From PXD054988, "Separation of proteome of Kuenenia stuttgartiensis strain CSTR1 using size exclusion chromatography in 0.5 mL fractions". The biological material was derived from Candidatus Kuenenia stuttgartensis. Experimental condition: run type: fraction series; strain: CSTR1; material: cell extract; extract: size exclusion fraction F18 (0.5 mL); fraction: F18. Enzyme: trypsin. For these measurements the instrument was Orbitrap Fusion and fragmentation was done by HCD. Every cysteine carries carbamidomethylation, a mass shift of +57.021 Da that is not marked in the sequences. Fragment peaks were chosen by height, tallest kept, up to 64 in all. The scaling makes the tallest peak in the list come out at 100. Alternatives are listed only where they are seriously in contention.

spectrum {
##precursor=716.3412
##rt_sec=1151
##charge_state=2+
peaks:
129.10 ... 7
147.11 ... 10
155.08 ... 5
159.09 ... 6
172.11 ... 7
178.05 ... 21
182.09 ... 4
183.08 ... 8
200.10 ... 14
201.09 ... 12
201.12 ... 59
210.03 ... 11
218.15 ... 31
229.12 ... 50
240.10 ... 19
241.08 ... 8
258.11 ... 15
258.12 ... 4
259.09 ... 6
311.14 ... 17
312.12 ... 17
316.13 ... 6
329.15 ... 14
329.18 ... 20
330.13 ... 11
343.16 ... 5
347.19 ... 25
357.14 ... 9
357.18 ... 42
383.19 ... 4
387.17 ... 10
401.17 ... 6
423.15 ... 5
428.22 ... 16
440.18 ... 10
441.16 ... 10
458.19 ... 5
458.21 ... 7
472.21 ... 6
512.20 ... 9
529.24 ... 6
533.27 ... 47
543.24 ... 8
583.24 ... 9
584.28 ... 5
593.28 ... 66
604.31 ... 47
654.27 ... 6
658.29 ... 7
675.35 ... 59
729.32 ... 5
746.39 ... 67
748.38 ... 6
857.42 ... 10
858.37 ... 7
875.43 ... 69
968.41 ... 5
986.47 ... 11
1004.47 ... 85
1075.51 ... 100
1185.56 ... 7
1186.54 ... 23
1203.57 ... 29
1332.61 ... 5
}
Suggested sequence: VEQAEEAAAWEAK
Est. probability: 99%
Modified residues: none | Molecular formula: C62H94N16O23 | Calculated mass: 1430.6678 Da | Share of listed intensity explained: 87% | Observed mass: 1430.668 Da | Order not shown by the fragments: none
What each peak is: 129.10 is y1-H2O; 147.11 is y1; 159.09 is imm(W); 172.11 is QA-CO internal; 183.08 is AE-H2O internal; 200.10 is QA internal; 201.09 is AE internal; 201.12 is a2; 218.15 is y2; 229.12 is b2; 240.10 is EQ-H2O internal; 241.08 is EE-H2O internal; 258.11 is EQ internal; 258.12 is AW internal; 259.09 is EE internal; 311.14 is EQA-H2O internal; 312.12 is AEE-H2O internal; 316.13 is WE internal; 329.15 is EQA internal; 329.18 is a3; 330.13 is AEE internal; 343.16 is EAAA internal; 347.19 is y3; 357.18 is b3; 387.17 is AWE internal; 401.17 is AEEA internal; 428.22 is b4; 458.19 is EQAE internal; 458.21 is AAWE internal; 533.27 is y4; 593.28 is y11-H2O^2+; 604.31 is y5; 675.35 is y6; 746.39 is y7; 857.42 is y8-H2O; 875.43 is y8; 986.47 is y9-H2O; 1004.47 is y9; 1075.51 is y10; 1185.56 is y11-H2O; 1186.54 is y11-NH3; 1203.57 is y11; 1332.61 is y12